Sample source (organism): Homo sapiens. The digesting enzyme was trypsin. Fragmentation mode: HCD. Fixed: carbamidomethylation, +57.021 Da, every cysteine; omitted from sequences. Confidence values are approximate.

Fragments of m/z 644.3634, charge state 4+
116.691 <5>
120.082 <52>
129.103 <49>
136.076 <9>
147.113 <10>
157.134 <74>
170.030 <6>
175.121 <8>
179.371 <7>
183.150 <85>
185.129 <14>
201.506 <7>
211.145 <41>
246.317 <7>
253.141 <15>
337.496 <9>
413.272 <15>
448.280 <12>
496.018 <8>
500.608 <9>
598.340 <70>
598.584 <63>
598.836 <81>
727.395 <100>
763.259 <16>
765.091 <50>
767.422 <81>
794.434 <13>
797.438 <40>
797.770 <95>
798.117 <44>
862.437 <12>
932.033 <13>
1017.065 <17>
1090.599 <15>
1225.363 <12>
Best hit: AIPLFGNSLKPDSLRFQLETSLK (very likely, 90%)
Molecular formula: C118H192N30O34
Monoisotopic mass: 2573.4217 Da
Matched intensity: 52%
Cleavages seen: 8 of 22
Taxon: Homo sapiens
Measured neutral mass: 2573.424 Da
Marked peaks: 147.11 is y1, 448.28 is y4, 767.42 is y13²⁺, 1017.07 is y18²⁺, 1090.60 is y19²⁺, 765.09 is y20³⁺, 797.44 is y21³⁺, 185.13 is b2, 727.40 is b14²⁺, 129.10 is y1-H2O, 157.13 is a2, 120.08 is immonium F, 797.77 is y21³⁺+i